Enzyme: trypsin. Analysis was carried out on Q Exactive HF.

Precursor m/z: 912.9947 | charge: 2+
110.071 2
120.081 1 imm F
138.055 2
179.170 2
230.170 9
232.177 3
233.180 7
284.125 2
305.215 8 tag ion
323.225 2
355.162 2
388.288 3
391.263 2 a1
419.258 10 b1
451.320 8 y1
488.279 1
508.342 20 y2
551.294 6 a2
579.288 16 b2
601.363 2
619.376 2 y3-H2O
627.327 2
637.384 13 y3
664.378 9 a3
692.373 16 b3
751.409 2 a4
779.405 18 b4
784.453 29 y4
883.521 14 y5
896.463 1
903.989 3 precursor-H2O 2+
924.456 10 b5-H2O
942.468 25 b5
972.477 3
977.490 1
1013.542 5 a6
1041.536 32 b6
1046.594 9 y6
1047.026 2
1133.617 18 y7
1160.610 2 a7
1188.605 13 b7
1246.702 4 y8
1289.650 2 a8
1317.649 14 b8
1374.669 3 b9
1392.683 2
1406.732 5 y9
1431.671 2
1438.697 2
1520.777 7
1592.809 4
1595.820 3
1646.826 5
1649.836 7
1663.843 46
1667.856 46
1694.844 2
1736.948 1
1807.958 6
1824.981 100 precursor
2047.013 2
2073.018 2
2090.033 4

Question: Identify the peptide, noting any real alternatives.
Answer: [TMTpro]-NC[Carbamidomethyl]ISYVFEGK[TMTpro]
Confidence: confident, 99%

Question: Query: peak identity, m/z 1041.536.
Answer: m/z 1041.536 is due to b6, that is, the first 6 residues (NCISYV), charge 1+.

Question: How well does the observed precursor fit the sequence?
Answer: The m/z should be 912.9941 in theory, so the error is +0.6 ppm.